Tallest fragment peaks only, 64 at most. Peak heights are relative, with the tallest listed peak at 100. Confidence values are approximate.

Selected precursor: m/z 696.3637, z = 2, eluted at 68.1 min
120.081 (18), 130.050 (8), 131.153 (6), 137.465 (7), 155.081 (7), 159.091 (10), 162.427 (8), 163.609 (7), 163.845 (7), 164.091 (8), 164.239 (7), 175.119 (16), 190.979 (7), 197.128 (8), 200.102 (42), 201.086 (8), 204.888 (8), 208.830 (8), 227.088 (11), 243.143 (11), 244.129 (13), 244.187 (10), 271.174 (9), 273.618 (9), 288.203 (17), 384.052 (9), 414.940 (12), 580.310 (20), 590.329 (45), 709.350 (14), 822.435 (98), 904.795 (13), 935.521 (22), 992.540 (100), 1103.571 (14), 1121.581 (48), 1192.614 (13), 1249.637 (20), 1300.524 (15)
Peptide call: AAGAEGILEYELR
Confidence in the match: very strong
Formula: C61H98N16O21
Theoretical neutral mass: 1390.7092 Da
Error: +2.6 ppm
Cleavages seen: 10 of 12
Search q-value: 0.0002
Source protein: ATP phosphoribosyltransferase (hisG, A0A2K8U7L2)
Residues: 275-287
Protein's organism: Candidatus Thiodictyon
Precursor neutral mass: 1390.713 Da
Ion assignments:
992.540,y8
822.435,y6
1121.581,y9
200.102,b3
935.521,y7
580.310,y4
1249.637,y11
288.203,y2
175.119,y1
709.350,y5
1103.571,y9-H2O
1192.614,y10
271.174,y2-NH3
201.086,internal AE

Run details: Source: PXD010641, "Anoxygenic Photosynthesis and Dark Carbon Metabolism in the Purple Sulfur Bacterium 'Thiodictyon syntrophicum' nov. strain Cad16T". Taxonomy: Candidatus Thiodictyon syntrophicum str. Cad16. Cell pellets lysed in sodium deoxycholate, sonicated, digested with iST kit; nanoLC C18 column, Q Exactive DDA, label-free quantification with MaxQuant. The protease used was trypsin. MS2 spectra: HCD, acquired on Q Exactive.